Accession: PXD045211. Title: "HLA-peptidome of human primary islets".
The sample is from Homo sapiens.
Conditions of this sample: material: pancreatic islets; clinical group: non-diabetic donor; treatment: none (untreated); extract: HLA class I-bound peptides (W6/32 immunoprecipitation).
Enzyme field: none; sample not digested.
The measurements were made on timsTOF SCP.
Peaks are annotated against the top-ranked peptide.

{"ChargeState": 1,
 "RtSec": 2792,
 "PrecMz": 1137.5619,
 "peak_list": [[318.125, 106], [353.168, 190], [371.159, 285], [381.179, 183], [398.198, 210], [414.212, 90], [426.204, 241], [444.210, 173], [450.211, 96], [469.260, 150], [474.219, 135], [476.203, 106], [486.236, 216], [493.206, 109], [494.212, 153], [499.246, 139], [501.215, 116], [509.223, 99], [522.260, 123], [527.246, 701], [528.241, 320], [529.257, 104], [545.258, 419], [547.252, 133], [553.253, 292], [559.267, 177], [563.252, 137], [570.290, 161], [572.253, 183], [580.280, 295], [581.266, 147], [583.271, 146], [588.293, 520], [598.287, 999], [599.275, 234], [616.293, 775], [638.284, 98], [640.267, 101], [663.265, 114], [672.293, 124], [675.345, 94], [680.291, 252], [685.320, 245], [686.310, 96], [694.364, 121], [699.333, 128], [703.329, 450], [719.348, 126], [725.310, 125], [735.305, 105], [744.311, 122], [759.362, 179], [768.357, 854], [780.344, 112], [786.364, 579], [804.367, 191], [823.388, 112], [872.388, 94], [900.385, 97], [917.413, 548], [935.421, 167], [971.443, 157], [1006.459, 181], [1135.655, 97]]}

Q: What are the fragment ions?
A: 522.260 y5; 823.388 y8; 444.210 b4; 545.258 b5; 616.293 b6; 703.329 b7; 804.367 b8; 935.421 b9; 1006.459 b10; 527.246 b5-H2O; 528.241 b5-NH3; 598.287 b6-H2O; 599.275 b6-NH3; 685.320 b7-H2O; 686.310 b7-NH3; 786.364 b8-H2O; 917.413 b9-H2O; 588.293 a6; 318.125 int. SET

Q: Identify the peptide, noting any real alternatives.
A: NLSETASTMAL
Match probability: 99%
Could also be: none found